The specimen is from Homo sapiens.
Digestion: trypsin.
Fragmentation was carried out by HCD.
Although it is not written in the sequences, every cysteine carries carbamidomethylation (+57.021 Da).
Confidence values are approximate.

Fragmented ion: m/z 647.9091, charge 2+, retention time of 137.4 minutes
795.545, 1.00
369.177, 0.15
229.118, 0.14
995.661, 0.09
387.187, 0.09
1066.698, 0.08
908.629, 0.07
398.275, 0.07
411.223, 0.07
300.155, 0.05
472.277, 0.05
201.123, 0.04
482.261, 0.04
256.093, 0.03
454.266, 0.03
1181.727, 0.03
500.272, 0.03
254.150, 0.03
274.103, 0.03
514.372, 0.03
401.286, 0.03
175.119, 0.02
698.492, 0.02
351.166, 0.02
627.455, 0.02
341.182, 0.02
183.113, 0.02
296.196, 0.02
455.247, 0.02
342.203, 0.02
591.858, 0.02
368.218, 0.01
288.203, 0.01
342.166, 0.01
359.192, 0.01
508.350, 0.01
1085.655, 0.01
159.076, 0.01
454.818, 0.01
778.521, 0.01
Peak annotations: int. AS (159.076), y(1)+ (175.119), a(2)+ (201.123), b(2)+ (229.118), int. N[Deamidated]AS-H2O (256.093), int. N[Deamidated]AS (274.103), y(2)+ (288.203), b(3)+ (300.155), a(4)+ (359.192), b(4)-H2O+ (369.177), b(4)+ (387.187), y(7)++ (398.275), y(3)+ (401.286), y(8)++ (454.818), a(5)+ (472.277), b(5)-H2O+ (482.261), b(5)+ (500.272), int. PALLL (508.350), y(4)+ (514.372), y(5)+ (627.455), y(6)+ (698.492), y(7)-NH3+ (778.521), y(7)+ (795.545), y(8)+ (908.629), y(9)+ (995.661), y(10)+ (1066.698), y(11)+ (1181.727)
Candidates:
  LN[Deamidated]ASLPALLLIR (confidence 0.99)
PTMs: deamidation on N2
Chemical formula: C60H107N15O16
Precursor error: +1.3 ppm
Intensity explained: 88%
Protein: V-type proton ATPase subunit S1 (ATP6AP1, Q15904)
Position in protein: 169-180
Organism: Homo sapiens
Measured neutral mass: 1293.804 Da
Order taken from the database: none